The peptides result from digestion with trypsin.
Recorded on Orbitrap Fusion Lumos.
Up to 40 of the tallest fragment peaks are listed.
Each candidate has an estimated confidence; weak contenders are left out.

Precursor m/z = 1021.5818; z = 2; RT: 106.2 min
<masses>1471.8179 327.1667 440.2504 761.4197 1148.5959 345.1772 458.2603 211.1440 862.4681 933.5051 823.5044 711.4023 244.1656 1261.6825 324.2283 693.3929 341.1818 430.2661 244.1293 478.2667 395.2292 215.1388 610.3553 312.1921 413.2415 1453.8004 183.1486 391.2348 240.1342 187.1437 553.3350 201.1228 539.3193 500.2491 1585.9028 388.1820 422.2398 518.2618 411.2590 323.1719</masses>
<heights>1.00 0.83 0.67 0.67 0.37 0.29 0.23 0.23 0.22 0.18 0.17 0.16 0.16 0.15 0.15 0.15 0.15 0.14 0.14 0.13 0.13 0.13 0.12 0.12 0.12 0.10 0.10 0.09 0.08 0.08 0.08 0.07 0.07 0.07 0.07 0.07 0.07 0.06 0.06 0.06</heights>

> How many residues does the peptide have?
It has 20 residues.

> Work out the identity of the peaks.
* 244.1656 = y2 +PK
* 391.2348 = y3 +F
* 478.2667 = y4 +S
* 761.4197 = y7 +PSV
* 862.4681 = y8 +T
* 933.5051 = y9 +A
* 1148.5959 = y11 +SQ
* 1261.6825 = y12 +I
* 1471.8179 = y14 +PL
* 244.1293 = b3 +SGV
* 345.1772 = b4 +T
* 458.2603 = b5 +I
* 1453.8004 = y14-H2O
* 327.1667 = b4-H2O
* 440.2504 = b5-H2O
* 553.3350 = b6-H2O
* 430.2661 = a5
* 183.1486 = IP-CO internal
* 187.1437 = TI-CO internal
* 201.1228 = VT internal
* 211.1440 = IP internal
* 215.1388 = TI internal
* 324.2283 = IIP internal
* 388.1820 = SQAT internal
* 411.2590 = PLIS internal
* 518.2618 = PSVSF internal
* 539.3193 = PLISQ internal
* 610.3553 = PLISQA internal

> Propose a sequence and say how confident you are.
SGVTIIPLISQATPSVSFPK
Assignment confidence: 99%

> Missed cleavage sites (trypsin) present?
No missed sites.